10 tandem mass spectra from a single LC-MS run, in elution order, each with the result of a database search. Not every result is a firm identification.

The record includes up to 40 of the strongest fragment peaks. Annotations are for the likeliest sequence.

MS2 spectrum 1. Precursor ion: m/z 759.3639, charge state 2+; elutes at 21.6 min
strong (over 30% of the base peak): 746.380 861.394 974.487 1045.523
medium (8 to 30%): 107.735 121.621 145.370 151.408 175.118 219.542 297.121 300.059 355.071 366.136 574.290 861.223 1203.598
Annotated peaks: 175.118 -> y1; 574.290 -> y5; 746.380 -> y7; 861.394 -> y8; 974.487 -> y9; 1045.523 -> y10; 1203.598 -> y12; 297.121 -> b3-H2O
Call: EGQSAAIDATAAQER
ID confidence: 99%
Not ruled out: nothing close
Monoisotopic mass: 1516.7118 Da
Cleavages seen: 7 of 14
Organism: Aspergillus brasiliensis

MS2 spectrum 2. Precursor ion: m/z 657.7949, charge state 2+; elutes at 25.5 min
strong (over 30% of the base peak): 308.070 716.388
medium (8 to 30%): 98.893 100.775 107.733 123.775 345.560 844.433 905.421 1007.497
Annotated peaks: 716.388 -> y6; 1007.497 -> y8; 308.070 -> b2
Call: C[+57.0215]M[+15.9949]YQPLTTER
ID confidence: 60%
Not ruled out: nothing close

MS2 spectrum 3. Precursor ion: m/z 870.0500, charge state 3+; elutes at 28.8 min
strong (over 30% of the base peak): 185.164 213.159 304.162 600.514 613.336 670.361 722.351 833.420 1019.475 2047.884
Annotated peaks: 613.336 -> y5; 670.361 -> y6; 833.420 -> y7; 1019.475 -> y9; 213.159 -> b2; 185.164 -> a2
Call: VLAC[+57.0215]GVC[+57.0215]HSDASM[+15.9949]ANGEYGPVQNR
ID confidence: 60%
Not ruled out: nothing close

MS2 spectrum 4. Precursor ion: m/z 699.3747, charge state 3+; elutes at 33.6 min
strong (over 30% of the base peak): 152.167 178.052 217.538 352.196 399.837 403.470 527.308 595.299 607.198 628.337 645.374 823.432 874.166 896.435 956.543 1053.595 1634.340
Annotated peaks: 956.543 -> y9; 1053.595 -> y10; 527.308 -> y10²⁺; 823.432 -> y15²⁺; 352.196 -> b3; 896.435 -> b8
Call: TIHVSQTEFPPKSPTIASR
ID confidence: 90%
Not ruled out: nothing close
Monoisotopic mass: 2095.1062 Da
Cleavages seen: 5 of 18
Organism: Aspergillus brasiliensis

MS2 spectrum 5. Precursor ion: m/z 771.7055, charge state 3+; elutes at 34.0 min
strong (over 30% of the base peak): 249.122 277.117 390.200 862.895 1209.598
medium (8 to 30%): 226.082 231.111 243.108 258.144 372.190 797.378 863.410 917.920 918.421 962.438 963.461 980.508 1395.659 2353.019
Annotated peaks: 980.508 -> y8; 1209.598 -> y11; 1395.659 -> y13; 862.895 -> y16²⁺; 962.438 -> y18²⁺; 277.117 -> b2; 390.200 -> b3; 918.421 -> b8; 258.144 -> y2-NH3; 963.461 -> y8-NH3; 797.378 -> y15-NH3²⁺; 917.920 -> y17-H2O²⁺; 372.190 -> b3-H2O; 249.122 -> a2; 243.108 -> QN internal
Call: EFIAQNQSGEGTATAEEFKQK
ID confidence: 90%
Not ruled out: nothing close
Monoisotopic mass: 2312.0921 Da
Cleavages seen: 6 of 20
Organism: Aspergillus brasiliensis

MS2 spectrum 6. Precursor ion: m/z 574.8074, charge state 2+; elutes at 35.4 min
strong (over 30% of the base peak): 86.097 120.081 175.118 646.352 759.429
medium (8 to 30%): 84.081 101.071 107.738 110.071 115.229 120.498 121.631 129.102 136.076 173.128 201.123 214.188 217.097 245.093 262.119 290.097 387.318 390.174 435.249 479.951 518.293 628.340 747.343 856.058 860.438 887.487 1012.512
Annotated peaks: 175.118 -> y1; 518.293 -> y4; 646.352 -> y5; 759.429 -> y6; 887.487 -> y7; 262.119 -> b2; 390.174 -> b3; 628.340 -> y5-H2O; 435.249 -> y7-H2O²⁺; 245.093 -> b2-NH3; 86.097 -> immonium L/I; 101.071 -> immonium Q; 120.081 -> immonium F
Call: FNQLQETLR
ID confidence: 99%
Not ruled out: nothing close
Monoisotopic mass: 1147.5986 Da
Cleavages seen: 5 of 8
Organism: Aspergillus brasiliensis

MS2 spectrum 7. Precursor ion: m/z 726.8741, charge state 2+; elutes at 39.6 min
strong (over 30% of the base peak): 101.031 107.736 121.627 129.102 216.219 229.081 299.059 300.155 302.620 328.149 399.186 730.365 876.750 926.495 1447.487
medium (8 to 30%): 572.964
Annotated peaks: 730.365 -> y7; 926.495 -> y9; 229.081 -> b2; 328.149 -> b3; 399.186 -> b4; 129.102 -> y1-H2O; 300.155 -> a3
Call: [+42.0106]-ADVAQPVPAESQAK
ID confidence: 90%
Not ruled out: nothing close
Monoisotopic mass: 1451.7256 Da
Cleavages seen: 5 of 13
Organism: Aspergillus brasiliensis

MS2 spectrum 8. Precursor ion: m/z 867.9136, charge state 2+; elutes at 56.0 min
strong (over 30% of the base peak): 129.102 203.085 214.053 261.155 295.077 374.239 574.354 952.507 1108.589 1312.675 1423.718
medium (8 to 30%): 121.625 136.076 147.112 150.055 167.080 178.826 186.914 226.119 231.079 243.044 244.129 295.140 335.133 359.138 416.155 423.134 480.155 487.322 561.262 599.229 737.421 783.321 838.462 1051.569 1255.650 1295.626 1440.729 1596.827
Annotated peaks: 147.112 -> y1; 261.155 -> y2; 374.239 -> y3; 487.322 -> y4; 574.354 -> y5; 737.421 -> y6; 838.462 -> y7; 952.507 -> y8; 1051.569 -> y9; 1108.589 -> y10; 1255.650 -> y11; 1312.675 -> y12; 1440.729 -> y13; 295.077 -> b2; 423.134 -> b3; 480.155 -> b4; 783.321 -> b7; 129.102 -> y1-H2O; 244.129 -> y2-NH3; 1423.718 -> y13-NH3; 231.079 -> b2-CH4SO; 359.138 -> b3-CH4SO; 416.155 -> b4-CH4SO; 136.076 -> immonium Y
Call: M[+15.9949]M[+15.9949]QGFGVNTYSLINK
ID confidence: 99%
Not ruled out: nothing close
Monoisotopic mass: 1733.8117 Da
Cleavages seen: 13 of 14
Organism: Aspergillus brasiliensis

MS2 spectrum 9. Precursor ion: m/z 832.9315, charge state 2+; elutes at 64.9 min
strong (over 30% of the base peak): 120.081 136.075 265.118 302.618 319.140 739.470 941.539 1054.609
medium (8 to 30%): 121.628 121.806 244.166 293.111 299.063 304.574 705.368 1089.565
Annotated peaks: 244.166 -> y2; 739.470 -> y7; 941.539 -> y9; 1054.609 -> y10; 293.111 -> b2; 265.118 -> a2; 319.140 -> NGF internal; 120.081 -> immonium F; 136.075 -> immonium Y
Call: YENGFISDPVVLSPK
ID confidence: 90%
Not ruled out: nothing close
Monoisotopic mass: 1663.8457 Da
Cleavages seen: 5 of 14
Organism: Aspergillus brasiliensis

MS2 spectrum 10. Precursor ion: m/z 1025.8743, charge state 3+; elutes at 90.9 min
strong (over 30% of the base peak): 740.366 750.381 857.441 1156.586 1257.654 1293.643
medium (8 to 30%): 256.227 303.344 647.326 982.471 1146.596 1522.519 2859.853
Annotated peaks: 857.441 -> y7; 1156.586 -> y10; 1257.654 -> y11; 750.381 -> b8; 1146.596 -> b12; 1293.643 -> b13
Call: APGGQEPLPEGLFWLLLTGEIPTEQQVR
ID confidence: 60%
Not ruled out: nothing close

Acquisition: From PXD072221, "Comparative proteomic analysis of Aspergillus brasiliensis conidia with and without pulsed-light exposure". Sample source (organism): Aspergillus brasiliensis CBS 101740. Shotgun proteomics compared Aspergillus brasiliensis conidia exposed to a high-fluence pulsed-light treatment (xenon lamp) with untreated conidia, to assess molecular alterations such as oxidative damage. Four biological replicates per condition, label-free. Experimental condition: strain: CBS 101740; material: conidia; treatment: pulsed light; dose: 1.24 J/cm2. Proteins were subjected to digestion with trypsin. Instrument: Q Exactive HF.